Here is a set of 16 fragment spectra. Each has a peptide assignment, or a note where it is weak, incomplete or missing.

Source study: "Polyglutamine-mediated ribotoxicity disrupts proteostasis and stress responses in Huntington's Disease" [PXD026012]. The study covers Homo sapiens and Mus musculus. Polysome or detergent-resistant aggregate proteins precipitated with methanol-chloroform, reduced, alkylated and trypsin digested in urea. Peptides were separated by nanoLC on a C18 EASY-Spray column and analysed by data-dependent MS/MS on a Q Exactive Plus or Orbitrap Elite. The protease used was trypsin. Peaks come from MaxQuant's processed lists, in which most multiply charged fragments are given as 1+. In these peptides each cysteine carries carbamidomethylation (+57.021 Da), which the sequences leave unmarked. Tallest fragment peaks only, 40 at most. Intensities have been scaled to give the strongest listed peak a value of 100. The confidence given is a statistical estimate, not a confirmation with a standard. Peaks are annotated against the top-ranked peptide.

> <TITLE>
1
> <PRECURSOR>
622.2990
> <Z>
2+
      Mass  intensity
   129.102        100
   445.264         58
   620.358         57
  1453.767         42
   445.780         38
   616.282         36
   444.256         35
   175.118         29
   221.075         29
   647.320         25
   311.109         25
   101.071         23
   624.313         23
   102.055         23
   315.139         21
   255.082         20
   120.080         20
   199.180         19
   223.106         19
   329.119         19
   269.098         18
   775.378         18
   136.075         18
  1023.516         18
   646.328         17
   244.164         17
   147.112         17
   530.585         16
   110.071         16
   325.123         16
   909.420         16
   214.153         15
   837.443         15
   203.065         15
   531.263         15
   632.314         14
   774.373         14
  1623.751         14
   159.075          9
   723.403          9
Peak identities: y2 221.075 | b7 723.403 | b8 837.443 | b10 1023.516 | y2-18 203.065 | a2 199.180 | immonium E 102.055
Proposed peptide: LIRGPGENGEDS
Match confidence: 90%
Modified residues: none
Intensity explained: 13%

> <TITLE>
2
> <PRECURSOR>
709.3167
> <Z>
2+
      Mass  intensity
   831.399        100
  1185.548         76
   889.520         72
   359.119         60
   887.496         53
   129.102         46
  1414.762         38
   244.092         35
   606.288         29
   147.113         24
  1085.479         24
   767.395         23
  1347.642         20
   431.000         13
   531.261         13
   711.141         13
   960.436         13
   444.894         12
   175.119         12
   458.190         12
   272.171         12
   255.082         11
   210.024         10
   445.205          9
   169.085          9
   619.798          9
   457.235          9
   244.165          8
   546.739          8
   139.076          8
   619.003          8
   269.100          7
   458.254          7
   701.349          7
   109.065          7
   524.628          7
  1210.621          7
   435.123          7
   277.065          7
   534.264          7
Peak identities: y1 147.113 | y6 606.288 | y9 831.399 | y10 960.436 | b2 244.092 | b3 359.119 | b4 458.190 | y1-18 129.102
Proposed peptide: DQDVEPGAPSM[+15.9949]GAK
Match confidence: 90%
Modified residues: oxidation on M11
Intensity explained: 38%

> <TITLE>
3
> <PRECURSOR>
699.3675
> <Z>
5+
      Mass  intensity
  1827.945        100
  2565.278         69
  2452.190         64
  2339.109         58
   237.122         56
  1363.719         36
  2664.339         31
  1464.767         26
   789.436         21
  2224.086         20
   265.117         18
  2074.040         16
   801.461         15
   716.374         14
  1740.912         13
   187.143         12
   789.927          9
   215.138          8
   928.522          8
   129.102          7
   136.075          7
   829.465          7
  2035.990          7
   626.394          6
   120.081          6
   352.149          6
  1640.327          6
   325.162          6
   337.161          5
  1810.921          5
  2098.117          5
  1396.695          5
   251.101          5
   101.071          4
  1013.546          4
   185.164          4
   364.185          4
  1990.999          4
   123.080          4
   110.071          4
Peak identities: y6 626.394 | y9 1013.546 | y16 2035.990 | y18 2224.086 | y19 2339.109 | y20 2452.190 | y21 2565.278 | y22 2664.339 | b2 215.138 | b6 716.374 | b7 829.465 | b8 928.522 | a2 187.143 | a7 801.461 | immonium Q 101.071 | immonium H 110.071 | immonium Y 136.075
Proposed peptide: TLVKNCIVLIDSTPYRQWYESHYALPLGR
Match confidence: 90%
Modified residues: only the fixed ones
Intensity explained: 48%

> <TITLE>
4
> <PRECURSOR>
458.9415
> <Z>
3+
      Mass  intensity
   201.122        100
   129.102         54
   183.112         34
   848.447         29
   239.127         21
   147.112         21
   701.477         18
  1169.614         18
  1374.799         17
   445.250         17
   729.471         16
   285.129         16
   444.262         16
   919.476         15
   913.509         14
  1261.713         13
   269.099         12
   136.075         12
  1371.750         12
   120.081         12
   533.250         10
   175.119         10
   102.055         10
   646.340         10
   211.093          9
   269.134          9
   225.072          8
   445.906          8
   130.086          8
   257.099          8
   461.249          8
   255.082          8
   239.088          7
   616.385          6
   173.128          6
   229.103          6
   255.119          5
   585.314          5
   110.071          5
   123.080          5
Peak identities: y1 147.112 | y4 533.250 | y5 646.340 | y10 1261.713 | b5 616.385 | b6 729.471 | y1-18 129.102 | y1-17 130.086 | a6 701.477 | parent 1374.799 | immonium E 102.055 | immonium F 120.081
Proposed peptide: IKRAFLIEEQK
Match confidence: 99%
Modified residues: none
Intensity explained: 32%

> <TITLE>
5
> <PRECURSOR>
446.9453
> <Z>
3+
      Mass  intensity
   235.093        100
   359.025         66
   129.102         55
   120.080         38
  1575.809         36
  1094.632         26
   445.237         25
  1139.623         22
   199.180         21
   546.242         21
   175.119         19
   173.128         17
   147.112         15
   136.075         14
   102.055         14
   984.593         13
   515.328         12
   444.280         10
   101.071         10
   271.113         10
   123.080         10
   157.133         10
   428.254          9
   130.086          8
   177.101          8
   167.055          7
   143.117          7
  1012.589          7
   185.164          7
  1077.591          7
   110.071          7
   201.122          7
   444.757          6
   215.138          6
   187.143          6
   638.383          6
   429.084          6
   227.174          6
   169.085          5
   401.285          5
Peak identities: y1 175.119 | y3 401.285 | y4 515.328 | y8 984.593 | b2 227.174 | a2 199.180 | immonium Q 101.071
Proposed peptide: ILQKNNLNLLR
Match confidence: 45%
Alternative assignments: LLQKNNLNLLR (45%)
Mass alone cannot separate the I and L versions.

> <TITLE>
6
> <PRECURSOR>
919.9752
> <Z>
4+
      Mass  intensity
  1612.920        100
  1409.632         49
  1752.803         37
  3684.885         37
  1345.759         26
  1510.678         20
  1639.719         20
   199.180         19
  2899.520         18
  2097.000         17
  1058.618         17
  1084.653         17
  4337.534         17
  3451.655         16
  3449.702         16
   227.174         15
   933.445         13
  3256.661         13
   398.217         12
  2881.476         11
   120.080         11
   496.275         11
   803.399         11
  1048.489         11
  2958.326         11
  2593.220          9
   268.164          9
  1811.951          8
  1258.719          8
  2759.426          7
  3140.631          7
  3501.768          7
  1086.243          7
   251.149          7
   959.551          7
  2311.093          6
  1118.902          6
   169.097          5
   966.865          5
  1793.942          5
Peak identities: y12 1409.632 | y13 1510.678 | y14 1639.719 | y15 1752.803 | y16^2 933.445 | y18^2 1048.489 | y23 2593.220 | b2 227.174 | b9 1084.653 | a2 199.180 | immonium F 120.080
Proposed peptide: LIVDVIRFQPGETLTEILETPATNEQEAEHQR
Match confidence: 90%
Modified residues: none
Intensity explained: 34%

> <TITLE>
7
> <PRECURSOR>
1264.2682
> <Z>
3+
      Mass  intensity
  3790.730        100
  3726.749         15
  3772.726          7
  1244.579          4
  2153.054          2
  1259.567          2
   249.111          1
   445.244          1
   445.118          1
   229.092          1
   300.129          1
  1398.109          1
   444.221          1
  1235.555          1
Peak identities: y19 2153.054 | b2 229.092 | b3 300.129
Proposed peptide: NNASTDYDLSDKSINPLGGFVHYGEVTNDFIM[+15.9949]LK
Match confidence: 60%

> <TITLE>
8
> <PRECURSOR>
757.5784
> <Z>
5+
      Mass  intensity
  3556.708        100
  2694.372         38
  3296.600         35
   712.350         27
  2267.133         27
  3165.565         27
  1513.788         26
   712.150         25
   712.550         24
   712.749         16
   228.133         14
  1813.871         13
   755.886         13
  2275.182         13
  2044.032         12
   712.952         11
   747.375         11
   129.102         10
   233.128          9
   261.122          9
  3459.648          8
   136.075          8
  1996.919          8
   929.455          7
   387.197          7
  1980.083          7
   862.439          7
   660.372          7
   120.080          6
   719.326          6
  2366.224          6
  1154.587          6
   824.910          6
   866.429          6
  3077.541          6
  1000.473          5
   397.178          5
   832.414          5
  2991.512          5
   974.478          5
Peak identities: y7 832.414 | y8 929.455 | y10 1154.587 | y25 2991.512 | y27 3165.565 | y28 3296.600 | y29 3459.648 | y30 3556.708 | y30^5 712.150 | b2 228.133 | y1-18 129.102 | immonium Y 136.075 | y30^5+i 712.350 | y30^5+2i 712.550 | y30^5+3i 712.749
Proposed peptide: INPYMSSPCHIEM[+15.9949]ILTEKEQIVPKPEEEVAQK
Match confidence: 80%
Alternative assignments: INPYM[+15.9949]SSPCHIEMILTEKEQIVPKPEEEVAQK (10%)
Same sequence; the site is what is uncertain.

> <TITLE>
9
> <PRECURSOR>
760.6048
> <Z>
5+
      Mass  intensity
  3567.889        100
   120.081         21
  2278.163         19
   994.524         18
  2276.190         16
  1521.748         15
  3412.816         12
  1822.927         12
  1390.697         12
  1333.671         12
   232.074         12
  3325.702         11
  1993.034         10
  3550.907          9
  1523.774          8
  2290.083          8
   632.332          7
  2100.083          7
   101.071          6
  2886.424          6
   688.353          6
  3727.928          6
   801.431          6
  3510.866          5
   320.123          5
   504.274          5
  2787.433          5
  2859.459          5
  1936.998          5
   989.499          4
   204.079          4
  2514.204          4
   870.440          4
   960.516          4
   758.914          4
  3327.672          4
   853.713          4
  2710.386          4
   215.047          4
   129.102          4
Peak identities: y4 504.274 | y5 632.332 | y8 960.516 | y18 2100.083 | y25 2859.459 | y31 3510.866 | y32 3567.889 | y33 3727.928 | b2 232.074 | y32-17 3550.907 | a2 204.079 | immonium Q 101.071
Proposed peptide: ACGVSRPVIACSVTIKEGSQLKQQIQSIQQSIER
Match confidence: 60%

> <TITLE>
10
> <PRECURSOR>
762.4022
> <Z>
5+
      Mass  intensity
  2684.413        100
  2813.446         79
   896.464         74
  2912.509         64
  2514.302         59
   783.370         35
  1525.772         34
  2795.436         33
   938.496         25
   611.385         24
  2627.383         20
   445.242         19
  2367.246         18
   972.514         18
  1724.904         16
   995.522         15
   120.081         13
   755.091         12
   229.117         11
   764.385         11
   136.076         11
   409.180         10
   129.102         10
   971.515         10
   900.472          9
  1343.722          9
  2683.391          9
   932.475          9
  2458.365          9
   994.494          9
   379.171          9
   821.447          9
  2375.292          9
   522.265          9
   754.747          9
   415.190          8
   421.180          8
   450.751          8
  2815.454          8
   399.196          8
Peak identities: y8^2 450.751 | y12 1343.722 | y22 2367.246 | y23 2514.302 | y24 2627.383 | y25 2684.413 | y26 2813.446 | y26^3 938.496 | y27 2912.509 | y27^3 971.515 | b7 783.370 | b8 896.464 | b9 995.522 | y26-18 2795.436 | internal VE 229.117 | immonium F 120.081
Proposed peptide: VIHDNFGIVEGLM[+15.9949]TTVHAITATQKTVDGPSGKLWR
Match confidence: 90%
Modified residues: oxidation on M13
Intensity explained: 67%

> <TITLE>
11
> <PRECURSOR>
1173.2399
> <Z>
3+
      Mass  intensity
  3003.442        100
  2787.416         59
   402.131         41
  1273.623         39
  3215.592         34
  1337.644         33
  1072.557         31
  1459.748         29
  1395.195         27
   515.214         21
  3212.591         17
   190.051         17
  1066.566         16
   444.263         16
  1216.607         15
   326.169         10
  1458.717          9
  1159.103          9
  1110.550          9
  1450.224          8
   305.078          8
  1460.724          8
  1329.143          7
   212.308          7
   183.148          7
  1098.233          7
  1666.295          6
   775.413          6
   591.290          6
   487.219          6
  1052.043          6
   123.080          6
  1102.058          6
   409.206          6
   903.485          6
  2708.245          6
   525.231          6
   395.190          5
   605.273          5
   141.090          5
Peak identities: y5 591.290 | y7 775.413 | y20^2 1102.058 | y23^2 1273.623 | y24^2 1337.644 | y25 2787.416 | y26^2 1458.717 | y27 3003.442 | b1 190.051 | b2 305.078 | b3 402.131 | b4 515.214 | y24-17^2 1329.143 | y26-17^2 1450.224 | a4 487.219 | internal DPL 326.169
Proposed peptide: [+42.0106]-M[+15.9949]DPLSELQDDLTLDDTSQALNQLKLASIDEK
Match confidence: 90%
Modified residues: acetylation on the N-terminus and oxidation on M1
Intensity explained: 57%

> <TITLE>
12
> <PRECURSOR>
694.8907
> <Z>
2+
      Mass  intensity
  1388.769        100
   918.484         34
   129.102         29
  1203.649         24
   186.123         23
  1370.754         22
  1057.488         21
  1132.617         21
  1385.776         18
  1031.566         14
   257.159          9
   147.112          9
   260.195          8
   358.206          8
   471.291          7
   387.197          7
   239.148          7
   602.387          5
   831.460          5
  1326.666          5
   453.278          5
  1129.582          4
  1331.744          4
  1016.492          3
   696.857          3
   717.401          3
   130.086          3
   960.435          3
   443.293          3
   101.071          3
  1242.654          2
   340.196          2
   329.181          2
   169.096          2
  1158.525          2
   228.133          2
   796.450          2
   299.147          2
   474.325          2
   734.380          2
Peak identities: y1 147.112 | y2 260.195 | y4 474.325 | y6 602.387 | y7 717.401 | y8 831.460 | y9 918.484 | y10 1031.566 | y11 1132.617 | y12 1203.649 | y13 1331.744 | b2 186.123 | b3 257.159 | b4 358.206 | b5 471.291 | b11 1016.492 | b12 1129.582 | b13 1242.654 | y1-18 129.102 | y1-17 130.086 | b2-17 169.096 | b3-18 239.148 | b4-18 340.196 | b5-18 453.278 | a5 443.293 | parent 1388.769
Proposed peptide: GKATISNDGATILK
Match confidence: 99%
Modified residues: none
Intensity explained: 78%

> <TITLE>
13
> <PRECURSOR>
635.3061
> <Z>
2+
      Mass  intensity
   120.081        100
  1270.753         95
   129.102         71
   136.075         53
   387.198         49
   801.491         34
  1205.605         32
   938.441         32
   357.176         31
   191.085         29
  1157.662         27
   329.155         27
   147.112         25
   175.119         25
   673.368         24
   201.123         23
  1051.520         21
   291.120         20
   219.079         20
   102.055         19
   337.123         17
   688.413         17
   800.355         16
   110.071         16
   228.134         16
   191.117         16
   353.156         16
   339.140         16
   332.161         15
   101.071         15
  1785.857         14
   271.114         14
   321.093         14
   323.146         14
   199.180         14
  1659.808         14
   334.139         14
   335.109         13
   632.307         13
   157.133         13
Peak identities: y1 147.112 | y8 938.441 | y9 1051.520 | b2 219.079 | b3 332.161 | y1-18 129.102 | a2 191.085
Proposed peptide: M[+15.9949]ALDDM[+15.9949]ISTLK
Match confidence: 90%
Modified residues: oxidation on M1 and oxidation on M6
Intensity explained: 20%

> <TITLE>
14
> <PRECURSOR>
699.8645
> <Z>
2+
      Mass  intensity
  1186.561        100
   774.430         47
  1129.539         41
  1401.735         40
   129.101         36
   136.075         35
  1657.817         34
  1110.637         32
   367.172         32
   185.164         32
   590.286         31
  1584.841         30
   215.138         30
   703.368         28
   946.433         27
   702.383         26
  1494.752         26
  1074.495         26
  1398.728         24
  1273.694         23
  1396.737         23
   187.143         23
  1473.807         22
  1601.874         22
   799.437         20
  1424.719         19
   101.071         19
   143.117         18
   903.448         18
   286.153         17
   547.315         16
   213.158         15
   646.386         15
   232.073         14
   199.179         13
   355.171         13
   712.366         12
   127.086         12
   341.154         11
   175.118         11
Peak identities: y1 175.118 | y6 590.286 | y7 703.368 | y9 903.448 | y11 1129.539 | y12 1186.561 | b2 213.158 | a2 185.164
Proposed peptide: LVGPEEALSAGEAR
Match confidence: 90%
Modified residues: none
Intensity explained: 27%

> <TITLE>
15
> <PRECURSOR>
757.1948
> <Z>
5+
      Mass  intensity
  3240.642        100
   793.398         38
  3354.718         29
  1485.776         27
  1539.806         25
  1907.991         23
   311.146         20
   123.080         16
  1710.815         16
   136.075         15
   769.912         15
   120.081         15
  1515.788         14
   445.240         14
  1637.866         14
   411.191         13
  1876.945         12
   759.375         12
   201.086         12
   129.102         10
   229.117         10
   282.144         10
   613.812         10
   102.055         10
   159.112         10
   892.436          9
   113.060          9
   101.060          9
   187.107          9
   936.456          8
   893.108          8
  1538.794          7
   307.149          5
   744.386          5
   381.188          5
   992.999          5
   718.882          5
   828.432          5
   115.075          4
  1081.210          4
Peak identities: y15^2 793.398 | y27^2 1515.788 | y29 3240.642 | b2 201.086 | y1-18 129.102 | y2-17 187.107 | b3-18 282.144 | b4-18 411.191 | a1 102.055 | internal VE 229.117 | immonium F 120.081 | immonium Y 136.075
Proposed peptide: EAVELPLTHFELYKQIGIDPPRGVLMYGPPGCGK
Match confidence: 60%

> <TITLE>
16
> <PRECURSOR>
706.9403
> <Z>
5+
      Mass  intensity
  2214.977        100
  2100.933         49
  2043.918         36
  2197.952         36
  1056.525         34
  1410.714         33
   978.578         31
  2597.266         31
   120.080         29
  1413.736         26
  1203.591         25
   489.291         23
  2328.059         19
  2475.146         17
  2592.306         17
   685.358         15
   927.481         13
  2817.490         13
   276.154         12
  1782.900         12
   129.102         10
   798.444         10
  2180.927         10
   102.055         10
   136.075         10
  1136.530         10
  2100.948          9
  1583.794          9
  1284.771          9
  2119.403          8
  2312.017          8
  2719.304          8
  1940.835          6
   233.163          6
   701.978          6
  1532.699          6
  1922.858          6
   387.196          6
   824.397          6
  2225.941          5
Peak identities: y2 276.154 | y17 2043.918 | y18 2100.948 | y19 2214.977 | y20 2328.059 | y21 2475.146 | b6 685.358 | b7 798.444 | b8 927.481 | b9 1056.525 | b10 1203.591 | y1-18 129.102 | y19-17 2197.952 | immonium E 102.055 | immonium F 120.080 | immonium Y 136.075
Proposed peptide: TNRLAELEEFINGPNNAHIQQVGDRCYDEK
Match confidence: 90%
Modified residues: only the fixed ones
Intensity explained: 53%